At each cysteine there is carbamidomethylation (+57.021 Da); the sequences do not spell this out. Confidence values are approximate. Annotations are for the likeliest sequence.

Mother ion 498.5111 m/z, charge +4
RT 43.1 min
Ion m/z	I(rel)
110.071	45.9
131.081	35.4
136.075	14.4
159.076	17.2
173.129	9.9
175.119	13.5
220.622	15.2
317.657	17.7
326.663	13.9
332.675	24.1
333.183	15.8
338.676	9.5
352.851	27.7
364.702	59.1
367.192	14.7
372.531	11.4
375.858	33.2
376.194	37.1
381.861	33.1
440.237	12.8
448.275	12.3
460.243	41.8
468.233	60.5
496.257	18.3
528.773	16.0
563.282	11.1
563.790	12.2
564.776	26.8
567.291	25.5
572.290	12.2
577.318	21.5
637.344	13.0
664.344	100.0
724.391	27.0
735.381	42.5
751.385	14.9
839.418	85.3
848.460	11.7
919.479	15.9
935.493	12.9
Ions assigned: y6 at 664.344 | b4 at 468.233 | imm(H) at 110.071 | y7 at 735.381 | b9^2 at 460.243 | b7^2 at 376.194 | b11^3 at 381.861 | b10^3 at 352.851 | y5 at 567.291 | y6^2 at 332.675 | y4 at 496.257 | b6-H2O^2 at 317.657 | b10^2 at 528.773 | b9 at 919.479 | b7 at 751.385 | b7-H2O^2 at 367.192 | imm(Y) at 136.075 | b6^2 at 326.663 | y1 at 175.119 | y9 at 935.493 | a4 at 440.237 | y11-NH3^2 at 563.790 | b11^2 at 572.290 | y8 at 848.460 | b11-H2O^2 at 563.282
Candidate sequences: {"SRSHPSVPAHSIAPAYTGR": "very strong"}
Modifications: none; Elemental formula: C86H135N29O26; Calculated monoisotopic mass: 1990.0133 Da; Backbone bonds with an ion: 11 of 18; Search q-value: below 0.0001; Source protein: Glutamate decarboxylase (gadB, I6YG46); Precursor neutral mass: 1990.015 Da; Order not fixed by the main ion series: S1-H4, P5-S6, P8-A9, Y16-G18
Looks chimeric with: SADFETTVK (2+, m/z 499.25): b2 at 159.076 | y4 at 448.275 | y5 at 577.318 | y6 at 724.391 | y7 at 839.418

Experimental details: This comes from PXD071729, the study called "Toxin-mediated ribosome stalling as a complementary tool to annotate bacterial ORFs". organism=Mycobacterium tuberculosis H37Rv. Enzymatic digestion was performed using trypsin. Which instrument? Orbitrap Eclipse.